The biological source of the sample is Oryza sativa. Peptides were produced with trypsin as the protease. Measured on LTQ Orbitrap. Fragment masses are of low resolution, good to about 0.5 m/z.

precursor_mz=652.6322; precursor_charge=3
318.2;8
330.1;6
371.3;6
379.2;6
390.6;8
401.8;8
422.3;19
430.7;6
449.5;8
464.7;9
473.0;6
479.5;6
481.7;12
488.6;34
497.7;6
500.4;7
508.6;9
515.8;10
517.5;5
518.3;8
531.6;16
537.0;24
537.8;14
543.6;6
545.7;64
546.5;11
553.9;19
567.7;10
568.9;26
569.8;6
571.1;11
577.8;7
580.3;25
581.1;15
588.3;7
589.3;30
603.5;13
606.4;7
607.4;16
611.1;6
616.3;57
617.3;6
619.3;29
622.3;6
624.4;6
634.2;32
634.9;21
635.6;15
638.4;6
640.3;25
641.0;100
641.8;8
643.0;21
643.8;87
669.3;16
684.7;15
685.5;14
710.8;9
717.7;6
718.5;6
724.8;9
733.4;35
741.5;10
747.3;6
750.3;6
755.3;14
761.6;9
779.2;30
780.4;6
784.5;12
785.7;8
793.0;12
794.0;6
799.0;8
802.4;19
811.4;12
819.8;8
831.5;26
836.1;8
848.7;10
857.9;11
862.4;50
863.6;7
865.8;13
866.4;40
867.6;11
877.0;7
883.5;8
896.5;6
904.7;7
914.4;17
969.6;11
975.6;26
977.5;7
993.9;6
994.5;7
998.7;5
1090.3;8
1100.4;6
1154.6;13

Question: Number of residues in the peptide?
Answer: It has 16 residues.

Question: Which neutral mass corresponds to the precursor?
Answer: From (m/z − 1.00728) × 3 we get 1954.875 Da.

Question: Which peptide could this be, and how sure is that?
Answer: KLEHFFC(+57.02)QSC(+57.02)TAENGK
Estimated confidence: 99%

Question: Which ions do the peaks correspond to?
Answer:
318.2 → y3
518.3 → y5
619.3 → y6
779.2 → y7
866.4 → y8
994.5 → y9
497.7 → y9^2
1154.6 → y10
577.8 → y10^2
724.8 → y12^2
857.9 → y14^2
914.4 → y15^2
371.3 → b3
802.4 → b6
401.8 → b6^2
481.7 → b7^2
545.7 → b8^2
589.3 → b9^2
669.3 → b10^2
755.3 → b12^2
819.8 → b13^2
877.0 → b14^2
638.4 → b5-NH3
784.5 → b6-H2O or y13-H2O^2
780.4 → y7 13C
867.6 → y8 13C